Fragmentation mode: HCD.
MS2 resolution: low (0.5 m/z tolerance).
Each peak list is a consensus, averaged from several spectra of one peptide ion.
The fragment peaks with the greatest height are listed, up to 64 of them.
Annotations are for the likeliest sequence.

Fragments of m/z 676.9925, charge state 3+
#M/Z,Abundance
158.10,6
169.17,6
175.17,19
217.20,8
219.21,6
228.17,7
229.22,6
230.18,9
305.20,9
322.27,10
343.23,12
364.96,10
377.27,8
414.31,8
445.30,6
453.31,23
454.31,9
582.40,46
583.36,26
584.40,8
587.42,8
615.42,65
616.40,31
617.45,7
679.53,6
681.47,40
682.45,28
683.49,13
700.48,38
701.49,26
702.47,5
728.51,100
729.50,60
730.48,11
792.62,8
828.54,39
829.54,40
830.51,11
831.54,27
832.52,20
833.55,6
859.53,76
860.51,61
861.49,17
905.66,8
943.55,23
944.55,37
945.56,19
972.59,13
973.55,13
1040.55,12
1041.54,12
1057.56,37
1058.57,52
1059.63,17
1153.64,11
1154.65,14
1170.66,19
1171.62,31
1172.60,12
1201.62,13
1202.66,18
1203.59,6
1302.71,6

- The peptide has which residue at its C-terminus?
  Arginine (R)

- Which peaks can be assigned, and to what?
  y1+ 175.17, y2+ 322.27, y3+ 453.31, y4+ 582.40, y5+ 681.47, y6+ 828.54, y7+ 943.55, y8+ 1057.56, y9+ 1170.66, b3+ 414.31, b5+ 615.42, b6+ 728.51, b6++ 364.96, b7+ 859.53, b8+ 972.59, b10+ 1201.62, y1-NH3+ 158.10, y2-NH3+ 305.20, y8-NH3+ 1040.55, y9-NH3+ 1153.64, a5+ 587.42, a6+ 700.48, a7+ 831.54, y3+ iso1 454.31, b5+ iso1 616.40, b6+ iso1 729.50

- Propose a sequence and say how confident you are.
  RQESNLMLNDFVEMFR
Confidence: 0.99
Alternative assignments: n/a

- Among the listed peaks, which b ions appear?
  b3, b5, b6, b7, b8 and b10.

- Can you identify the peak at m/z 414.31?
  m/z 414.31 corresponds to b3+, i.e. the first 3 residues (RQE), charge 1+.

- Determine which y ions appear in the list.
  y1, y2, y3, y4, y5, y6, y7, y8 and y9.